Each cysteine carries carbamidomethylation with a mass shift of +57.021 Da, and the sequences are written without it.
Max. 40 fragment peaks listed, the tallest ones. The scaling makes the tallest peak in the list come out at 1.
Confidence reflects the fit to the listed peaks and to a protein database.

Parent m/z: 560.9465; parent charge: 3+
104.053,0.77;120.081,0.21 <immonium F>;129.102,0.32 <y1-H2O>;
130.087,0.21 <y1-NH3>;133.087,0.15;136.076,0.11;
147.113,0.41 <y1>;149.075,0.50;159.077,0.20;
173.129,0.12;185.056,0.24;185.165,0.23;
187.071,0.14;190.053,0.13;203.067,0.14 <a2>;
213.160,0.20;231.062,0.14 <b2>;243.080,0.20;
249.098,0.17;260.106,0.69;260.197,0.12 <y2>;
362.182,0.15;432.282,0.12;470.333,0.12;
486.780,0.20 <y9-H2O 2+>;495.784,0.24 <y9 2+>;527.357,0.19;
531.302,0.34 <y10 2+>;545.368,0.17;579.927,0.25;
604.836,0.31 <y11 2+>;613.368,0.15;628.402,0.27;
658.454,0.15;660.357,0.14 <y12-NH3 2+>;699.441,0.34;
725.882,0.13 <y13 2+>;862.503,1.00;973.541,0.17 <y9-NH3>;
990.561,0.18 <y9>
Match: DN(+0.98)NQFASASLDRTIK (90%)
PTMs: deamidation on N2
From protein: Coatomer subunit beta' (COPB2, P35606)
Species: Homo sapiens
Measured neutral mass: 1679.818 Da
Order not fixed by the main ion series: D1-N2, N3-Q4, S7-T13

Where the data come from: The sample derives from Homo sapiens. Conditions of this sample: material: colorectal tissue, microdissected cells (FFPE); clinical group: adenoma. Proteins were proteolysed with trypsin. How were the ions fragmented? By HCD.